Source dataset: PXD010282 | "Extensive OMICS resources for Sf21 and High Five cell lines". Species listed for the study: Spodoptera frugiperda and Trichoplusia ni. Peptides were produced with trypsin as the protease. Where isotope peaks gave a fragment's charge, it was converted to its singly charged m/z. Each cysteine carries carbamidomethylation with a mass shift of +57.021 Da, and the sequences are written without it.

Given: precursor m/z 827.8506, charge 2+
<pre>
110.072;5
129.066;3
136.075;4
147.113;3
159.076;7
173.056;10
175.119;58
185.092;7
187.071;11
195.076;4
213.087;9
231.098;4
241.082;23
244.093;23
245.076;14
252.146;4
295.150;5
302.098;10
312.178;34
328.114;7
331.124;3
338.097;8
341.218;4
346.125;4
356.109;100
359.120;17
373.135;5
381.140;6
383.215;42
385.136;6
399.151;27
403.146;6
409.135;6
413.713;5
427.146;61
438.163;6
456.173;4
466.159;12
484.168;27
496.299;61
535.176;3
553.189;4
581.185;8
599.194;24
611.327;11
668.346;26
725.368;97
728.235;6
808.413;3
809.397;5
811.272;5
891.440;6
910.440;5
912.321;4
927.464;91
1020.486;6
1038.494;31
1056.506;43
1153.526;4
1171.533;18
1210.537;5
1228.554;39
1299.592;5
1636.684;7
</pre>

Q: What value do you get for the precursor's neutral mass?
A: Mass (neutral) 1653.687 Da, computed as (m/z − 1.00728) × 2.

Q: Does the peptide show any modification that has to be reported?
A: Yes. Present: cyclisation to pyroglutamate on the N-terminus.

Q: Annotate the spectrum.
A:
y1 +R 175.119
y2 +H 312.178
y3 +A 383.215
y4 +I 496.299
y5 +D 611.327
y6 +G 668.346
y7 +G 725.368
y8^2 +T 413.713
y9 +T 927.464
y10 +E 1056.506
y11 +D 1171.533
y12 +G 1228.554
y13 +A 1299.592
b2 +[Gln->pyro-Glu]-QE 241.082
b3 +D 356.109
b4 +A 427.146
b5 +G 484.168
b6 +D 599.194
b7 +E 728.235
y2-NH3 295.150
y8-H2O 808.413
y8-NH3 809.397
y9-NH3 910.440
y10-H2O 1038.494
y11-H2O 1153.526
y12-H2O 1210.537
b3-H2O 338.097
b4-H2O 409.135
b5-H2O 466.159
b6-H2O 581.185
b8-H2O 811.272
b9-H2O 912.321
a2 213.087
a3 328.114
a4 399.151
a5 456.173
internal-AG 129.066
internal-TG 159.076
internal-GD 173.056
internal-DA 187.071
internal-ET 231.098
internal-DAG 244.093
internal-ED 245.076
internal-GDE 302.098
internal-TGGD 331.124
internal-DET 346.125
internal-DAGD 359.120
internal-EDAG 373.135
internal-GDET 403.146
imm. H 110.072

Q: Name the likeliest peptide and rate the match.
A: [Gln->pyro-Glu]-QEDAGDETTGGDIAHR
Est. probability: 99%
Runners-up: none found

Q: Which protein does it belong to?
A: Homeobox protein prospero (LOC118275652, A0A9R0EQM1, Spodoptera frugiperda), residues 90 to 105.

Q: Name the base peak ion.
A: The m/z 356.109 peak is b3, meaning the first 3 residues (QED), charge 1+.